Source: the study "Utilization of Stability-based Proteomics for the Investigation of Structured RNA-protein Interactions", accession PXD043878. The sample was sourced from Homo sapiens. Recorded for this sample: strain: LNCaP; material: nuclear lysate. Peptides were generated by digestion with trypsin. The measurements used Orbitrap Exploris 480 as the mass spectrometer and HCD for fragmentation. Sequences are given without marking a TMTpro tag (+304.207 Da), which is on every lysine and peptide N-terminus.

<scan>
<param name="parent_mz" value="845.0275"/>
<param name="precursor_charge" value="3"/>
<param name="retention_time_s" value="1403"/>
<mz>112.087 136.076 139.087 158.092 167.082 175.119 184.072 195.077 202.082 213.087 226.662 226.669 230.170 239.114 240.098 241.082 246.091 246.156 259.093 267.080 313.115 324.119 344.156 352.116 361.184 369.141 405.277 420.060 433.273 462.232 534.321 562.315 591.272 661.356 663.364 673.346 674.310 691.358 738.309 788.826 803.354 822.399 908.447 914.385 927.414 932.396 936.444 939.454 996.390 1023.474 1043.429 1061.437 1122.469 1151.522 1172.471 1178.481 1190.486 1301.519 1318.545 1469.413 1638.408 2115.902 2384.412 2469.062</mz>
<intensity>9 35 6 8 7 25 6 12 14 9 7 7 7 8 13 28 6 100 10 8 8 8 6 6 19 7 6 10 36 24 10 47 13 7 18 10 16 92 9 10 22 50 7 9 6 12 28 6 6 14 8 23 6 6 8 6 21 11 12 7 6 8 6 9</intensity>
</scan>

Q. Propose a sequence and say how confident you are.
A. QEEMNSQQEEEEM[Oxidation]ETDAR 99%

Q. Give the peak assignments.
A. 246.16 [y2], 691.36 [b3], 822.40 [b4], 562.32 [b2], 433.27 [b1], 936.44 [b5], 241.08 [internal EE-H2O], 175.12 [y1], 462.23 [y4], 1061.44 [y9-CH4SO], 803.35 [y7-CH4SO], 1190.49 [y10-CH4SO], 361.18 [y3], 663.36 [a3], 674.31 [y6-CH4SO], 202.08 [internal NS], 1023.47 [b6], 591.27 [y5], 932.40 [y8-CH4SO], 1318.55 [y11-CH4SO], 534.32 [a2], 259.09 [internal EE], 673.35 [b3-H2O], 112.09 [immonium R-NH3], 738.31 [y6], 158.09 [y1-NH3], 908.45 [a5], 405.28 [a1], 1151.52 [b7], 246.09 [internal MN], 344.16 [y3-NH3], 996.39 [y8], 184.07 [internal NS-H2O]

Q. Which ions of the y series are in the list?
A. y1, y2, y3, y4, y5, y6 and y8.

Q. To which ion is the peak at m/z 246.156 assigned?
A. Identity of m/z 246.156: y2 - the last 2 residues (AR), charge 1+.

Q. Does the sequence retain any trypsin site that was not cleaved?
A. None.